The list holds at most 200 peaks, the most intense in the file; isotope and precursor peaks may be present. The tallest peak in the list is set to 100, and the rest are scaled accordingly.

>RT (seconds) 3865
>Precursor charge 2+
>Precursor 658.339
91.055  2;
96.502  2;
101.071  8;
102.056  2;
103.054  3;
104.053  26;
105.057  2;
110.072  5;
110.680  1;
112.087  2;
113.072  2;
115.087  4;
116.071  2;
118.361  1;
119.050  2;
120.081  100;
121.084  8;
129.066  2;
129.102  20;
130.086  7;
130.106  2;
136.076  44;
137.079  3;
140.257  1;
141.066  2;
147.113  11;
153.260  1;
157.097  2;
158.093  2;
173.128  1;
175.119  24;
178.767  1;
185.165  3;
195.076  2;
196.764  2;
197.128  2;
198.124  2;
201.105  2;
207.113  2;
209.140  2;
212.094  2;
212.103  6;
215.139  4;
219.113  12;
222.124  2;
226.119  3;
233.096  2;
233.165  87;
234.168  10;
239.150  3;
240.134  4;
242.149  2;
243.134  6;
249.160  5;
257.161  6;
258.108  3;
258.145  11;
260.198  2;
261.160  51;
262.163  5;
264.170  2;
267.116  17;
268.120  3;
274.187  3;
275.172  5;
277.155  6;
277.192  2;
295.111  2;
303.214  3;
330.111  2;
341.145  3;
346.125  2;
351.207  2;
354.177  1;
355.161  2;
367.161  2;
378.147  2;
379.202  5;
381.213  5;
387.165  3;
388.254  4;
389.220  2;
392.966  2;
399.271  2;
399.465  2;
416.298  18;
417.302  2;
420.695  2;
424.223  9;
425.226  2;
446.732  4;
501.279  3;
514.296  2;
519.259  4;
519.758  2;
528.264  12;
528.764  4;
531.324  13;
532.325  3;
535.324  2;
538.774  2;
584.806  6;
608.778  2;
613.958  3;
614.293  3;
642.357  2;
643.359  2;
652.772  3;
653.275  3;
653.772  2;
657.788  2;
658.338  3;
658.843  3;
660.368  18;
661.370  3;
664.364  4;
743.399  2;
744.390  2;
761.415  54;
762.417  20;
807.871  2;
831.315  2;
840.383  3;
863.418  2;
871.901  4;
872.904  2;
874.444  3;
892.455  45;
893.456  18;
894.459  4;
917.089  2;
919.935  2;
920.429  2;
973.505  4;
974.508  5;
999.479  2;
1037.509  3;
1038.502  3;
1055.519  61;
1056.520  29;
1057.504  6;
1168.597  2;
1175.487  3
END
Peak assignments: 175.119 (y1), 303.214 (y2), 416.298 (y3), 531.324 (y4), 660.368 (y5), 761.415 (y6), 381.213 (y6++), 892.455 (y7), 446.732 (y7++), 1055.519 (y8), 528.264 (y8++), 1168.597 (y9), 584.806 (y9++), 261.160 (b2), 424.223 (b3), 158.093 (y1-NH3), 399.271 (y3-NH3), 514.296 (y4-NH3), 642.357 (y5-H2O), 743.399 (y6-H2O), 744.390 (y6-NH3), 874.444 (y7-H2O), 1037.509 (y8-H2O), 519.259 (y8-H2O++), 233.165 (a2), 658.338 (parent++), 233.096 (int. MT), 249.160 (int. LY-CO), 267.116 (int. YM-CO), 277.155 (int. LY), 295.111 (int. YM), 346.125 (int. TED), 102.056 (imm E), 104.053 (imm M), 112.087 (imm R-NH3), 120.081 (imm F), 136.076 (imm Y), 105.057 (imm M 13C), 121.084 (imm F 13C), 137.079 (imm Y 13C), 234.168 (a2 13C), 262.163 (b2 13C), 268.120 (int. YM-CO 13C), 417.302 (y3 13C), 425.226 (b3 13C), 519.758 (y8-H2O++ 13C), 528.764 (y8++ 13C), 532.325 (y4 13C), 658.843 (parent++ 13C), 661.370 (y5 13C), 762.417 (y6 13C), 893.456 (y7 13C), 894.459 (y7 13C2), 1056.520 (y8 13C)
Possible peptides: {"FLYMTEDLKR": "99%"}
PTMs: none | Monoisotopic mass: 1314.6642 Da | Cleavages seen: 9 of 9 | Source protein: Glutathione S-transferase kappa (LOC127366841, A0A8C4DIA0) | Protein's organism: Dicentrarchus labrax | Stretches of unproven order: none

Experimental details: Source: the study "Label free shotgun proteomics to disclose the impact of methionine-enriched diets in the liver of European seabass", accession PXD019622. Sample: Dicentrarchus labrax. Recorded for this sample: material: liver; time: 85 days of feeding. Enzyme used for proteolysis: trypsin. Mass spectrometer: Q Exactive.